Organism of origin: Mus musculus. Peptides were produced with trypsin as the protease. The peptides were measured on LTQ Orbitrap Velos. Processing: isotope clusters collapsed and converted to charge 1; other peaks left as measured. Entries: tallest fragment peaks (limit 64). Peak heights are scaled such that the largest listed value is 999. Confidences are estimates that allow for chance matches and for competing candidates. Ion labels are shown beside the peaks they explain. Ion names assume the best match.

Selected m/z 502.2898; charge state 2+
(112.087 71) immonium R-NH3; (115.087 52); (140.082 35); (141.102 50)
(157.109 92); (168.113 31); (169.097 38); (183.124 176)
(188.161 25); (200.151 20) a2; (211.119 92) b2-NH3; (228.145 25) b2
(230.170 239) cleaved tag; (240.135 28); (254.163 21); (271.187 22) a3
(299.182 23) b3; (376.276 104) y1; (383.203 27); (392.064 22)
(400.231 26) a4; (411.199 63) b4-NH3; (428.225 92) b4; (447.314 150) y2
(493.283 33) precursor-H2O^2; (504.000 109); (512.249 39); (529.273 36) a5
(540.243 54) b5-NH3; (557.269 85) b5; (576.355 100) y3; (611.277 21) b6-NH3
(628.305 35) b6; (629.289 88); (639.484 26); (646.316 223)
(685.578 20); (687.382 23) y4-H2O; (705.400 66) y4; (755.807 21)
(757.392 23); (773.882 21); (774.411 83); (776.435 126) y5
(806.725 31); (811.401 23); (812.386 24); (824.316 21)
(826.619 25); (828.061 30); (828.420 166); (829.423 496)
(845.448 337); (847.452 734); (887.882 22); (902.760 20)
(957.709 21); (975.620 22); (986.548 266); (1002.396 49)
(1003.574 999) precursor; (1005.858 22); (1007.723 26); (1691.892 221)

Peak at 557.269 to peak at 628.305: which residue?
For a gap of 71.036, the match is alanine (A), with residue mass 71.037.

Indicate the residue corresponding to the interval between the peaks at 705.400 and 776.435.
The difference is 71.035, which corresponds to alanine (A), residue mass 71.037.

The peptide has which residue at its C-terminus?
K, lysine.

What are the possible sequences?
- RAAEEAK(tmt) - secure, 99%